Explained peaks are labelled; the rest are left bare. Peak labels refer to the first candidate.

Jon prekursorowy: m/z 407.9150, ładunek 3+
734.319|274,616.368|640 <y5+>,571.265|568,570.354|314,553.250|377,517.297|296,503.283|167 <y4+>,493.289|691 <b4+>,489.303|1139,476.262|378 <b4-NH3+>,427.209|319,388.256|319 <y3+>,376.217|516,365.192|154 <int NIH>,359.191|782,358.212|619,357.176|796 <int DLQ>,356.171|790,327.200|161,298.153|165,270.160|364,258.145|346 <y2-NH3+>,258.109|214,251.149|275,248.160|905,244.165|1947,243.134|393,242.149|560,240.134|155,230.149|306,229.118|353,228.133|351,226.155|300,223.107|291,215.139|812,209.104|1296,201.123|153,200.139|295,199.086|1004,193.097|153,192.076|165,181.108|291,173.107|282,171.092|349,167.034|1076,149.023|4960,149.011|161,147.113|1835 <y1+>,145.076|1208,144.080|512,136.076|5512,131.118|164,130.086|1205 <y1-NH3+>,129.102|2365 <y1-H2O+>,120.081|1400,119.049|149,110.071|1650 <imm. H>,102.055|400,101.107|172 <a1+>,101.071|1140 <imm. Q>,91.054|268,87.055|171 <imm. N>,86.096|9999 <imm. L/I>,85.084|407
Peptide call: KNIHIIDLQK (very high)
Modifications: none | Chemical formula: C55H96N16O15 | Monoisotopic mass: 1220.7241 Da | Precursor mass error: -0.8 ppm | Matched intensity: 39% | Bond coverage: 5 of 9 | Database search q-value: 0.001 | From protein: Small ribosomal subunit protein uS2 (rpsB, P56009) | Residues: 34-43 | Species: Helicobacter pylori | Residues the ladder does not order: K1-H4, L8-Q9

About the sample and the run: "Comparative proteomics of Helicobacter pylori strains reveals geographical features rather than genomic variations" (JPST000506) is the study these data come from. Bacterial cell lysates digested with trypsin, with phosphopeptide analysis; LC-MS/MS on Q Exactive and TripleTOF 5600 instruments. Experimental condition: organism: Helicobacter pylori. The digesting enzyme was trypsin.